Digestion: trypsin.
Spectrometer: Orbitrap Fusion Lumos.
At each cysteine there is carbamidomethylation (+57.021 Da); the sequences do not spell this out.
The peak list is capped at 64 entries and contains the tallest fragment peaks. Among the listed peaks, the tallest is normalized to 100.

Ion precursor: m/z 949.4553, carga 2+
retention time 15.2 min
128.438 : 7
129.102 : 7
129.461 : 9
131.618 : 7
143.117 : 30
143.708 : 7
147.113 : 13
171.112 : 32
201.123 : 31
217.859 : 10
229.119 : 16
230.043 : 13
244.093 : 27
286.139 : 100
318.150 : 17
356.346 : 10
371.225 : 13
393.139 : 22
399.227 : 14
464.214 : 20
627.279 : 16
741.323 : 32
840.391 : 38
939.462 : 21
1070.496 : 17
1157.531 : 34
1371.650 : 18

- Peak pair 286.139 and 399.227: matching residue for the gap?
  With a residue mass of 113.084, leucine or isoleucine (L/I) matches the gap of 113.088.

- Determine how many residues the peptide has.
  Length: 17 residues.

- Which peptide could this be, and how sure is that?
  GIDIQDVSMVVNYDMAK
How sure: 99%

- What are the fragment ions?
  y1-H2O at 129.102, a2 at 143.117, y1 at 147.113, b2 at 171.112, y2-NH3 at 201.123, internal ID at 229.119, internal QD at 244.093, b3 at 286.139, internal VSM at 318.150, a4 at 371.225, internal NYD at 393.139, b4 at 399.227, y4 at 464.214, y5 at 627.279, y6 at 741.323, y7 at 840.391, y8 at 939.462, y9 at 1070.496, y10 at 1157.531

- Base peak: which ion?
  m/z 286.139 is b3: the first 3 residues (GID), charge 1+.